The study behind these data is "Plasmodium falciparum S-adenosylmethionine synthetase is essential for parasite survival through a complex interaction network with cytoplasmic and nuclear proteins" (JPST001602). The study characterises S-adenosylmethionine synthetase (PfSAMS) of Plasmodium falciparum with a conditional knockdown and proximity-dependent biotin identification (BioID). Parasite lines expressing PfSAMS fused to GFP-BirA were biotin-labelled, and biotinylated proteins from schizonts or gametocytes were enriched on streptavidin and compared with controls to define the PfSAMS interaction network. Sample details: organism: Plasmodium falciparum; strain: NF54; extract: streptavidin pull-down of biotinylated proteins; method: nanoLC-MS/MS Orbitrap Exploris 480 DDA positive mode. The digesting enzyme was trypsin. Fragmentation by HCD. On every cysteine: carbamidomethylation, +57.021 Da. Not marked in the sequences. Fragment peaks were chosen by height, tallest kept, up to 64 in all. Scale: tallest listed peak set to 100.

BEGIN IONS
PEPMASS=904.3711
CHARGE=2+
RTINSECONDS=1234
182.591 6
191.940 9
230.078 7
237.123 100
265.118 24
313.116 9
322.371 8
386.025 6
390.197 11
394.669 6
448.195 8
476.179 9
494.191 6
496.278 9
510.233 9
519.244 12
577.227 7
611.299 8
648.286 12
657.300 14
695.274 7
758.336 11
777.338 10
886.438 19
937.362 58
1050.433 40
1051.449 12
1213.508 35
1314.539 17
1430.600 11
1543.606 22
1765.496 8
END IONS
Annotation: [(390.197, "y3 +NEK"), (519.244, "y4 +E"), (648.286, "y5 +E"), (777.338, "y6 +E"), (937.362, "y7 +C"), (1050.433, "y8 +I"), (1213.508, "y9 +Y"), (1314.539, "y10 +T"), (1543.606, "y12 +ND"), (265.118, "b2 +TY"), (494.191, "b4 +ND"), (476.179, "b4-H2O"), (577.227, "b5-H2O"), (237.123, "a2"), (230.078, "int. ND")]
Assignment: TYNDTYICEEENEK (very high, 99%)
Molecular formula: C75H110N18O32S
Calculated mass: 1806.7254 Da
Precursor error: +1.2 ppm
Intensity explained: 70%
Cleavages seen: 9 of 13
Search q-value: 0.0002
Neutral mass: 1806.728 Da
Order not fixed by the main ion series: T1-Y2, N3-D4, N12-K14